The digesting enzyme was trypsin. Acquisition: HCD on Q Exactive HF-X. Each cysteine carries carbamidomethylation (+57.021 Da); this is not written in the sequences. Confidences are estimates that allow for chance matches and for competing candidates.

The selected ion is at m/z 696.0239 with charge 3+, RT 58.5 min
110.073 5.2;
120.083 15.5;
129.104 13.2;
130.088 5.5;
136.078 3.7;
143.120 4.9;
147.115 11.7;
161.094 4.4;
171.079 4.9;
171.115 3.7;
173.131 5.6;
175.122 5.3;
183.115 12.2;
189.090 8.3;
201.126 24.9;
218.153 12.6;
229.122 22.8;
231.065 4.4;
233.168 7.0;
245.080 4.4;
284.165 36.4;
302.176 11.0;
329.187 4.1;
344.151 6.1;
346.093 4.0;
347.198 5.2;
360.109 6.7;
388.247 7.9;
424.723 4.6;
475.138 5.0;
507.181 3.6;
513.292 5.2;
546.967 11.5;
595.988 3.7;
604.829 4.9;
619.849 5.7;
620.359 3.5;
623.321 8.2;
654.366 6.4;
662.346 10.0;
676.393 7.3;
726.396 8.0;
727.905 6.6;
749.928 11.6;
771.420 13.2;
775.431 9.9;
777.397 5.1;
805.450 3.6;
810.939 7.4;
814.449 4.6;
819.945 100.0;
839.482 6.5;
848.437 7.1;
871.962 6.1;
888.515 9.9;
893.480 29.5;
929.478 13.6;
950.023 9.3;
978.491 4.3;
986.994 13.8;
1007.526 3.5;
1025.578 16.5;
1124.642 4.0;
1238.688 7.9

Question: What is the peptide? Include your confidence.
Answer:
#1 LDDDEFLNVHLLSLDEAK	99%

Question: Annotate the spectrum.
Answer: y1 at 147.115, y2 at 218.153, y3 at 347.198, y6 at 662.346, y7 at 775.431, y8 at 888.515, y9 at 1025.578, y9^2+ at 513.292, y10 at 1124.642, y11 at 1238.688, y11^2+ at 619.849, y12^2+ at 676.393, y13^2+ at 749.928, y14^2+ at 814.449, y15^2+ at 871.962, y16^2+ at 929.478, y17^2+ at 986.994, b2 at 229.122, b3 at 344.151, y1-H2O at 129.104, y1-NH3 at 130.088, y3-H2O at 329.187, y14-H2O^2+ at 805.450, a2 at 201.126, internal-DDD at 346.093, internal-DDE at 360.109, internal-DDDE at 475.138, internal-DDEF at 507.181, imm. H at 110.073, imm. F at 120.083

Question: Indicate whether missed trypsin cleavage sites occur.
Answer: Missed cleavages: none.

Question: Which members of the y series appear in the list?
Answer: y1, y2, y3, y6, y7, y8, y9, y10, y11, y12, y13, y14, y15, y16 and y17.

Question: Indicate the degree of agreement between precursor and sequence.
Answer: The calculated m/z equals 696.0161; accordingly, the error equals +11.1 ppm.